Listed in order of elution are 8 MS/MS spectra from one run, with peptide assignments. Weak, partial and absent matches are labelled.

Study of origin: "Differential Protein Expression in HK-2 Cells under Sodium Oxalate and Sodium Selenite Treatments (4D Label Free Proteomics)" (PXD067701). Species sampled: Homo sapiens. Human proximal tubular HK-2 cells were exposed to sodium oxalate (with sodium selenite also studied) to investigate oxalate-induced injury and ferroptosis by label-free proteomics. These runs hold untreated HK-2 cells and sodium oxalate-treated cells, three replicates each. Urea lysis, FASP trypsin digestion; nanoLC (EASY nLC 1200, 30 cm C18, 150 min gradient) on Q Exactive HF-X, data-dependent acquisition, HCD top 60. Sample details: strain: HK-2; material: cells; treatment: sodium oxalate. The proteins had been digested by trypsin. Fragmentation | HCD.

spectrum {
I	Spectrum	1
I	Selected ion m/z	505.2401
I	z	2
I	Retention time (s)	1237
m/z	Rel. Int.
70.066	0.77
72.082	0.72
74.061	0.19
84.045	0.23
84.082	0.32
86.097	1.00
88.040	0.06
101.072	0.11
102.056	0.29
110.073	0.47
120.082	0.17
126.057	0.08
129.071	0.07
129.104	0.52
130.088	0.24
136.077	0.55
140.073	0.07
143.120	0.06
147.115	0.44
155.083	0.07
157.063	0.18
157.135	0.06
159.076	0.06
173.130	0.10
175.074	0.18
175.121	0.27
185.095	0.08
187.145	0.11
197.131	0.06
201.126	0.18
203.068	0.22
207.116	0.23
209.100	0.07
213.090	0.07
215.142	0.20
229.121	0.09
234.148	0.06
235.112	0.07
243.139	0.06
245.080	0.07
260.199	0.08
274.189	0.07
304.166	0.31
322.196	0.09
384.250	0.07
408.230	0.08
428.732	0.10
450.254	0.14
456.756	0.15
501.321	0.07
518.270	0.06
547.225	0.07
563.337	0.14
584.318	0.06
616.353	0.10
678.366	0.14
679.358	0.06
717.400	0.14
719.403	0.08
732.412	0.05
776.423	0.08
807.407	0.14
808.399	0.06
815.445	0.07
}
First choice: SDEDIQFR (85%); alternatively none of these (15%)
Precursor mass error: +14.3 ppm
Annotation: 86.097 (Imm-L/I), 102.056 (Imm-E), 175.121 (y1), 84.045 (Imm-E-H2O), 203.068 (b2), 175.074 (a2), 120.082 (Imm-F), 450.254 (y3), 678.366 (y5), 807.407 (y6), 563.337 (y4), 101.072 (Imm-Q), 88.040 (Imm-D)

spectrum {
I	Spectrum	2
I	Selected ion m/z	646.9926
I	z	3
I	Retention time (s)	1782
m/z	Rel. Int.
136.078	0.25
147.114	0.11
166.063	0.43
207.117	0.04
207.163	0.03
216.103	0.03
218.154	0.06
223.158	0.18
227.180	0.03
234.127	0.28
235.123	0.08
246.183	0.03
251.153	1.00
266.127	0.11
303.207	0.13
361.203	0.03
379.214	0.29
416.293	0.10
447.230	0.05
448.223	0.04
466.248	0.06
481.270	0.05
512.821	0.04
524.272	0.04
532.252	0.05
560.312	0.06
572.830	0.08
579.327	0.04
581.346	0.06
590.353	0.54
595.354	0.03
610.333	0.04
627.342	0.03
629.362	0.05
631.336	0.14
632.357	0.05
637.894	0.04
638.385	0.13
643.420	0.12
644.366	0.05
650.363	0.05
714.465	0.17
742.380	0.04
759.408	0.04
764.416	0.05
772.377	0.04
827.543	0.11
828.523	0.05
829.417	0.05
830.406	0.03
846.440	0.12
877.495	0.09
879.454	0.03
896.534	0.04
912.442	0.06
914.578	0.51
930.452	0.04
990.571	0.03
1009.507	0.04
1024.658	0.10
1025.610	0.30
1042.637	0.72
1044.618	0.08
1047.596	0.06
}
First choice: HPVFYQGTYSQALNDAK (90%)
Precursor mass error: +14.8 ppm
Annotation: 136.078 (Imm-Y), 631.336 (y6), 846.440 (y8), 147.114 (y1), 235.123 (b2), 560.312 (y5), 912.442 (b8-H2O), 218.154 (y2), 829.417 (y8-NH3), 481.270 (b4), 447.230 (y4), 772.377 (b6), 930.452 (b8), 1009.507 (y9), 742.380 (y7-NH3), 759.408 (y7)

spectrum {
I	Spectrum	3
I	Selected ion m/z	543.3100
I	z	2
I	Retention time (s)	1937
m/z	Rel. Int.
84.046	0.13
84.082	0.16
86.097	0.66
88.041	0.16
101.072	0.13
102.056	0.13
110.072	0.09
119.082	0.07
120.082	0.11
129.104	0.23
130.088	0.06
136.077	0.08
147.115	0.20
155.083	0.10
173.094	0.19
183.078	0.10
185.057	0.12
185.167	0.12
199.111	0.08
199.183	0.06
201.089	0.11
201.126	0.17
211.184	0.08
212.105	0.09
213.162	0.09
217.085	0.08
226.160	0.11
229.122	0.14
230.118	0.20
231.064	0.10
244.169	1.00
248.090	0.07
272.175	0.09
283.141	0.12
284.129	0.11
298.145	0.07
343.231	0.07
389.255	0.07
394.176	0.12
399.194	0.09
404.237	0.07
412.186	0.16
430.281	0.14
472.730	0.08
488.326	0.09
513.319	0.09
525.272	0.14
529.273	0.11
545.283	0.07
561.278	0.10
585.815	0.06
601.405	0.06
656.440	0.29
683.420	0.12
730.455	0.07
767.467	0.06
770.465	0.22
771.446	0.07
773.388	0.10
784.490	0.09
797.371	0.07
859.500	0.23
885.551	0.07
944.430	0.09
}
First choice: ESVSGLLQPR (75%); alternatively none of these (25%)
Annotation: 86.097 (Imm-L/I), 770.465 (y7), 101.072 (Imm-Q), 84.046 (Imm-E-H2O), 102.056 (a1), 683.420 (y6), 272.175 (y2), 513.319 (y4), 217.085 (b2), 298.145 (b3-H2O)

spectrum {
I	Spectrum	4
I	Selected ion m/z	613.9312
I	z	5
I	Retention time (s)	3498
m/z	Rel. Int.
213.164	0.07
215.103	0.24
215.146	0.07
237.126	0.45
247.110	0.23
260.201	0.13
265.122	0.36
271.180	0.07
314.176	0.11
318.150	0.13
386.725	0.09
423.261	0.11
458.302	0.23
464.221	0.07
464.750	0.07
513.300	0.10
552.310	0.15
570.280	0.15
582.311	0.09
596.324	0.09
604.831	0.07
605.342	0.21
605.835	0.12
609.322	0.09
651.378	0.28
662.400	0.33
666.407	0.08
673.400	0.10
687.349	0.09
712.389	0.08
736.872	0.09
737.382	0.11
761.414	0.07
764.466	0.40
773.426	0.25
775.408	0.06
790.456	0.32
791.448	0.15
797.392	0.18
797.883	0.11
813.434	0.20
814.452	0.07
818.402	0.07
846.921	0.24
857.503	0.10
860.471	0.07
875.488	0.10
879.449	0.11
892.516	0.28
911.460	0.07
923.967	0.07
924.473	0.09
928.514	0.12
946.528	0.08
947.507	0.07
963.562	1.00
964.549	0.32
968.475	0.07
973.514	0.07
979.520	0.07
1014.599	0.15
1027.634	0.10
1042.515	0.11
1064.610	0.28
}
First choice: DVVK(+43.01)VGAVDADKHHSLGGQYGVQGFPTIK (30%); alternatively DVVKVGAVDADK(+43.01)HHSLGGQYGVQGFPTIK (5%); alternatively none of these (65%)
Annotation (best match): 662.400 (y6), 790.456 (y7), 773.426 (y7-NH3), 215.103 (b2), 458.302 (y4), 260.201 (y2), 928.514 (y9-H2O), 314.176 (b3), 386.725 (y7-H2O++), 609.322 (y17+++), 712.389 (b7), 946.528 (y9), 979.520 (b10-H2O)

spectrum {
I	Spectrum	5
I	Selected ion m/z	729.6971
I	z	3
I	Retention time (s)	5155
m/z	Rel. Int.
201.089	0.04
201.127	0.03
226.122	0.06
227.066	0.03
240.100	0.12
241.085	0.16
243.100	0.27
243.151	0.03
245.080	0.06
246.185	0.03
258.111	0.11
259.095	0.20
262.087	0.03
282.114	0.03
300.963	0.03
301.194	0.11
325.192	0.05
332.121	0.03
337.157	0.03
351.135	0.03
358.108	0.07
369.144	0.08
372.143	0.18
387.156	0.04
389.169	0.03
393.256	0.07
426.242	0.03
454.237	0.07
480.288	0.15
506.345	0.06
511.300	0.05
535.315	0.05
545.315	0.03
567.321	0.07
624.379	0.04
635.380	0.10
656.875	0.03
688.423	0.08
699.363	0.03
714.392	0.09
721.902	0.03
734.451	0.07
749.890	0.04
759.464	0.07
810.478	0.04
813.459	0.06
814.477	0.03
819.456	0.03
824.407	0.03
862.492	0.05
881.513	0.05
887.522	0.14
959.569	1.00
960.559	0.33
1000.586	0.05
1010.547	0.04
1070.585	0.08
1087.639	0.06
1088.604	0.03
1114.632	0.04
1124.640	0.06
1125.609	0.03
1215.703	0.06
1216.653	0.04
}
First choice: EDMAELTC(+57.02)LNEASVLHNLK (90%)
Precursor mass error: +15.9 ppm
Annotation: 358.108 (b3-H2O), 245.080 (b2), 881.513 (y8), 511.300 (y4), 810.478 (y7), 624.379 (y5), 1010.547 (y9), 749.890 (y13++), 699.363 (y12++), 227.066 (b2-H2O)

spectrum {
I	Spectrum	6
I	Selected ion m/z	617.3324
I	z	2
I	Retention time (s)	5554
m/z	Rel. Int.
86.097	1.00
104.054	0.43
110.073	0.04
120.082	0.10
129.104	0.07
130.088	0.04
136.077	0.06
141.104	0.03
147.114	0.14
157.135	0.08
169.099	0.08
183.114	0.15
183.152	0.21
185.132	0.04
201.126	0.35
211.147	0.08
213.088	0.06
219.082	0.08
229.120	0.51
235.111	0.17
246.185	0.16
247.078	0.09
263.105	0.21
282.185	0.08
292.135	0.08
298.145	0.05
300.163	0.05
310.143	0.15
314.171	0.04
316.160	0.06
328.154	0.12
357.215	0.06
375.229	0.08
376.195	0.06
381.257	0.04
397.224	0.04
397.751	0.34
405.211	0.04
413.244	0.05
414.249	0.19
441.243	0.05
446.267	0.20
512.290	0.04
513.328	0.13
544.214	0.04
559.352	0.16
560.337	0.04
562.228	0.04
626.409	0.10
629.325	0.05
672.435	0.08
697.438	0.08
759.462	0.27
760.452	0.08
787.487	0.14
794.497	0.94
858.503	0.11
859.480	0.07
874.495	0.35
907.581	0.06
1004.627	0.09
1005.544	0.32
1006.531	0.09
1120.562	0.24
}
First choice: LDMDSIIAEVK (99%)
Precursor mass error: +14.6 ppm
Annotation: 86.097 (Imm-L/I), 229.120 (b2), 104.054 (Imm-M), 201.126 (a2), 874.495 (y8), 1005.544 (y9), 759.462 (y7), 1120.562 (y10), 446.267 (y4), 559.352 (y5), 246.185 (y2), 147.114 (y1), 247.078 (int DM), 219.082 (int DM-CO), 375.229 (y3), 672.435 (y6), 157.135 (int IA-CO), 129.104 (y1-H2O), 357.215 (y3-H2O), 413.244 (int IAEV), 544.214 (b5-H2O), 130.088 (y1-NH3), 185.132 (int IA), 562.228 (b5)

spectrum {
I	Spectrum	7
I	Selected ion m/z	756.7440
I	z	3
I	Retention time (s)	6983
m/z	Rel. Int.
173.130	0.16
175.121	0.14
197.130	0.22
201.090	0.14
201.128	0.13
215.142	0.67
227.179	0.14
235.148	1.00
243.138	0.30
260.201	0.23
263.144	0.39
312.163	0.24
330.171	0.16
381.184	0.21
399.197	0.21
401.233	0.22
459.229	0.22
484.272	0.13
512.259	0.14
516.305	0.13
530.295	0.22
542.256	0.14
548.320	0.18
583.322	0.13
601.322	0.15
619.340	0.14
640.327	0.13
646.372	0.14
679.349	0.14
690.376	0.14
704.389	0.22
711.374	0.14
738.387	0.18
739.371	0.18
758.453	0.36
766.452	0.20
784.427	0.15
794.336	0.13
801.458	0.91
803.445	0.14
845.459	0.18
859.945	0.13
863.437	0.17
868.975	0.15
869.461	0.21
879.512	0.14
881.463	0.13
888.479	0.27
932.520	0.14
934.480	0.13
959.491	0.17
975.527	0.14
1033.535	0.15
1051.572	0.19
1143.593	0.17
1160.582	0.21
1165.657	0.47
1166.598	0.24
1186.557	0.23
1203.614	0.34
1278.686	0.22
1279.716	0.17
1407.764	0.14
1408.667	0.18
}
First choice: YVASYLLAALGGNSSPSAKDIK(+43.01) (25%); alternatively YVASYLLAALGGNSSPSAK(+43.01)DIK (15%); alternatively none of these (60%)
Annotation (best match): 235.148 (a2), 801.458 (y7), 263.144 (b2), 1203.614 (y12), 888.479 (y8), 704.389 (y6), 401.233 (y7++), 784.427 (y7-NH3), 975.527 (y9), 679.349 (b6-H2O)

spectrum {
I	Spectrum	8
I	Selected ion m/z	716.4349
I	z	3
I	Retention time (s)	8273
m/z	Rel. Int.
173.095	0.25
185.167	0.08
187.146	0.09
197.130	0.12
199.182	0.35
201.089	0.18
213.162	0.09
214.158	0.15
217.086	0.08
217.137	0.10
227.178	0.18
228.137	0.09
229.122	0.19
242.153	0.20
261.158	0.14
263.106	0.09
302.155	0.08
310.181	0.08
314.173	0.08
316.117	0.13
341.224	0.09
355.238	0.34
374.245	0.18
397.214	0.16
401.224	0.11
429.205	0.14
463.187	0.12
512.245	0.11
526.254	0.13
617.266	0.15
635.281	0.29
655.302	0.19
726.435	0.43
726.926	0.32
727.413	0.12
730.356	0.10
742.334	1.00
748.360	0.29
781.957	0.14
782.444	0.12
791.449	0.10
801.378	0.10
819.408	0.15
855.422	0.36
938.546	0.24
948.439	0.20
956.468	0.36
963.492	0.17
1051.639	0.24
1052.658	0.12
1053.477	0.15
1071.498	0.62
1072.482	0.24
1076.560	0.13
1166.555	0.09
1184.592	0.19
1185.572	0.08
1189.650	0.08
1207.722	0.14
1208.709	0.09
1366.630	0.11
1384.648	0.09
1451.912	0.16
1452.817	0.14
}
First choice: LLQLVEPFGVISNHLILNK (90%)
Precursor mass error: +14.6 ppm
Annotation: 726.435 (y13++), 199.182 (a2), 355.238 (b3), 938.546 (y8), 1051.639 (y9), 374.245 (y3), 227.178 (b2), 781.957 (y14-H2O++), 261.158 (y2), 1207.722 (y11), 782.444 (y14-NH3++), 401.224 (int PFGV), 341.224 (int QLV), 302.155 (int PFG)